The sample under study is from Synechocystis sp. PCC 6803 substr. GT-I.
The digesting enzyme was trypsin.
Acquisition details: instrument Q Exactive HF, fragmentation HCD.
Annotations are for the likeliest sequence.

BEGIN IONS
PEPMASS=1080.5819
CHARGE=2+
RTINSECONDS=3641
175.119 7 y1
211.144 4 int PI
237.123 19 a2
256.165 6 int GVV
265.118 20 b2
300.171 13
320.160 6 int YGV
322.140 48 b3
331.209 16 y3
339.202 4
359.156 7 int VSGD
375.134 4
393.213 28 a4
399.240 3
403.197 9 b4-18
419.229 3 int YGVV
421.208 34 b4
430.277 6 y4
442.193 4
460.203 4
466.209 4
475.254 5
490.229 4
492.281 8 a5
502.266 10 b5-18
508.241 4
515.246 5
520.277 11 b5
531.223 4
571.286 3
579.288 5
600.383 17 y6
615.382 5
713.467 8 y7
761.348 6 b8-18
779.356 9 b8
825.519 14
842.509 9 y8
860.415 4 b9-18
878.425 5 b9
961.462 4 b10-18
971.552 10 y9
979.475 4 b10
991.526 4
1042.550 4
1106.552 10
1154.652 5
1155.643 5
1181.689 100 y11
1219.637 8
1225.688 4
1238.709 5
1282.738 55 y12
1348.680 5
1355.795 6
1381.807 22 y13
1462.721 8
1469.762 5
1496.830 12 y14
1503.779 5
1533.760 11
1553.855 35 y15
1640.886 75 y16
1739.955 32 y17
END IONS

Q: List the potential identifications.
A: TYGVVSGDVTPIEEIGLVGVR
ID confidence: very strong

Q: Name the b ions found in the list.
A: b2, b3, b4, b5, b8, b9 and b10.